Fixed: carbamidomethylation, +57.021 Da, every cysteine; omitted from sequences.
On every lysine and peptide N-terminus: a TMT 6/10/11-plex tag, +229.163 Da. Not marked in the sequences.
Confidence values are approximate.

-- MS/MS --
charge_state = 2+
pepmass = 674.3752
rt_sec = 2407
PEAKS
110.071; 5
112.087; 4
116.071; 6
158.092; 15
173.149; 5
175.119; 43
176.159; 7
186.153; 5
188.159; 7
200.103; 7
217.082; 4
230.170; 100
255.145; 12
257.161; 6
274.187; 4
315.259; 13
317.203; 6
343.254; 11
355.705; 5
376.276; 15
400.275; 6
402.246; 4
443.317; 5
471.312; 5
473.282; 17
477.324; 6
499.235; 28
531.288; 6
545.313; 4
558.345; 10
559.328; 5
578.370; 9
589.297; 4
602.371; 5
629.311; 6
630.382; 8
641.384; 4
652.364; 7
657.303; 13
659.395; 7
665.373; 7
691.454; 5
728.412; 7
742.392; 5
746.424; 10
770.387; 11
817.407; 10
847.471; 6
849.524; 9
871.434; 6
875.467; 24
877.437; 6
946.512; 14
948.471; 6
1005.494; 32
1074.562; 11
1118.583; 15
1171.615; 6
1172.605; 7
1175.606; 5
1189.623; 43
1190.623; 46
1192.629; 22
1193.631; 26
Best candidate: LGASTSEAQVR (confidence 0.99)
Mods: only the fixed ones
Molecular formula: C53[13C]4H99N16[15N]O20
Bonds covered: 10 of 10
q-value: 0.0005
Measured neutral mass: 1346.736 Da
Termini: one end was not made by the enzyme
Fragment annotation: whole tag (230.17), y1 (175.12), y10 (1005.49), b7 (875.47), y4 (473.28), y1-NH3 (158.09), b8 (946.51), a1 (315.26), b1 (343.25), b9 (1074.56), b6 (746.42), b4 (558.35), precursor-H2O²⁺ (665.37), b6-H2O (728.41), b5 (659.40), a7 (847.47), y8 (877.44), y2-NH3 (257.16), y9 (948.47), b2 (400.28), b3 (471.31), a3 (443.32), b5-H2O (641.38), imm. R-NH3 (112.09), y2 (274.19), y3 (402.25)

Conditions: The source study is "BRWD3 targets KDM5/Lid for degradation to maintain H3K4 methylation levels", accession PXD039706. Source organism: Drosophila melanogaster. Recorded for this sample: material: embryos; time: 18-24 h after egg laying; extract: anti-HA immunoprecipitation; mixed conditions: BRWD3-HA IP and Oregon-R control IP, 3 replicates each. Protein cleavage by trypsin. The peptide ions were fragmented by HCD; the mass spectrometer was Orbitrap Fusion.